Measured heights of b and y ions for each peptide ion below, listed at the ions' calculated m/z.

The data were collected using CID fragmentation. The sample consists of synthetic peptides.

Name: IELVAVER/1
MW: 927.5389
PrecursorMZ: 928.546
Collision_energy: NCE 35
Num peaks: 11
304.162 3 y2
356.218 8 b3
403.230 1 y3
455.286 8 b4
474.267 5 y4
526.324 12 b5
573.336 3 y5
625.392 5 b6
686.420 100 y6
754.435 2 b7
815.462 2 y7

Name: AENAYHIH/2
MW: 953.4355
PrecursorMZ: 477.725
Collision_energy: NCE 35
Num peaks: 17
156.077 11 y1
201.087 24 b2
269.161 7 y2
315.130 8 b3
320.664 3 y5++
343.648 3 b6++
377.685 100 y6++
386.167 28 b4
400.190 91 b7++
406.220 31 y3
442.206 34 y7++
549.230 4 b5
569.283 61 y4
640.320 26 y5
686.289 8 b6
754.363 68 y6
799.373 23 b7

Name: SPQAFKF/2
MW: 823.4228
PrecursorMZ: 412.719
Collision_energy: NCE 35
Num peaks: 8
166.086 100 y1
330.179 29 b6++
369.203 43 y6++
384.188 43 b4
512.287 29 y4
531.256 29 b5
640.345 29 y5
659.351 43 b6

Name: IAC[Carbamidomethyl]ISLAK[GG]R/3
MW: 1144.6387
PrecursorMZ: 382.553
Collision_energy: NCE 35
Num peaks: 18
175.119 5 y1
185.128 14 b2
209.132 1 y2++
244.651 10 y3++
301.193 11 y4++
345.159 28 b3
401.251 10 y6++
417.257 21 y2
458.243 6 b4
481.266 94 y7++
486.271 11 b8++
488.294 37 y3
516.785 100 y8++
545.275 11 b5
601.378 10 y4
658.359 6 b6
688.410 9 y5
801.494 2 y6